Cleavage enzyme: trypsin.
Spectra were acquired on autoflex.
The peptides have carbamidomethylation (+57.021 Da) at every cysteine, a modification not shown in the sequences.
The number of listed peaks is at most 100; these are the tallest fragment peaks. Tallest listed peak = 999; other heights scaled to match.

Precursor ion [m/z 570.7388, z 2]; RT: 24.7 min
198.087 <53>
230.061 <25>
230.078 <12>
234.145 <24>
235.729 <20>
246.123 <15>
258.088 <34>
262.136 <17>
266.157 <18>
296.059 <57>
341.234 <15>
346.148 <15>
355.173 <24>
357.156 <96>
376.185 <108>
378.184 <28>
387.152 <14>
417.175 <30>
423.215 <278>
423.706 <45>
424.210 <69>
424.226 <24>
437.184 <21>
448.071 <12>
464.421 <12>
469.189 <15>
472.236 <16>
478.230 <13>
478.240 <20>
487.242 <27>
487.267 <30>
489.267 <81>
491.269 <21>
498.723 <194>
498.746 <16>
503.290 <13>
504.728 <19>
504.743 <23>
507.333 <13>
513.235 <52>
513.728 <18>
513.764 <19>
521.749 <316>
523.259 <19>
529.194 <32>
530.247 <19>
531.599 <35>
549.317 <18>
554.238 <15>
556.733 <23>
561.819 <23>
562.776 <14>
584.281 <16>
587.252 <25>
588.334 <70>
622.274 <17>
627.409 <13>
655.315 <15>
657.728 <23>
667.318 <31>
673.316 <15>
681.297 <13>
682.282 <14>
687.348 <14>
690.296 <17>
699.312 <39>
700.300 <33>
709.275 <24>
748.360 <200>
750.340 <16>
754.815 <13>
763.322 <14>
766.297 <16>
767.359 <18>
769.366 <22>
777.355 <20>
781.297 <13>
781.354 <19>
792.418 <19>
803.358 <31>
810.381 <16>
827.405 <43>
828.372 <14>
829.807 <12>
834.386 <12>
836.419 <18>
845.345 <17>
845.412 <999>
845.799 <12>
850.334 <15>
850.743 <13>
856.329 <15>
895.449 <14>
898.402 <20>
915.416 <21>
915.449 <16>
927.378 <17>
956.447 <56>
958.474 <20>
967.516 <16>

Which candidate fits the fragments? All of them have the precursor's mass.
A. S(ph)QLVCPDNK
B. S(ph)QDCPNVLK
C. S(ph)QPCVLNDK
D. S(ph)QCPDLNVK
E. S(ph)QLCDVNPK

Choice C, S(ph)QPCVLNDK.

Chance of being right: 0.99
Marked peaks:
  198.087 b2-H3PO4+
  230.078 internal ND
  258.088 internal PC
  262.136 y2+
  296.059 b2+
  357.156 internal PCV
  376.185 y3+
  423.215 y7++
  472.236 y4-NH3+
  478.240 y8-H2O++
  487.242 y8++
  489.267 y4+
  521.749 precursor-H3PO4++
  554.238 b5-H3PO4+
  584.281 internal PCVLN
  588.334 y5+
  667.318 b6-H3PO4+
  699.312 internal PCVLND
  748.360 y6+
  781.354 b7-H3PO4+
  827.405 y7-H2O+
  845.412 y7+
  956.447 y8-NH3+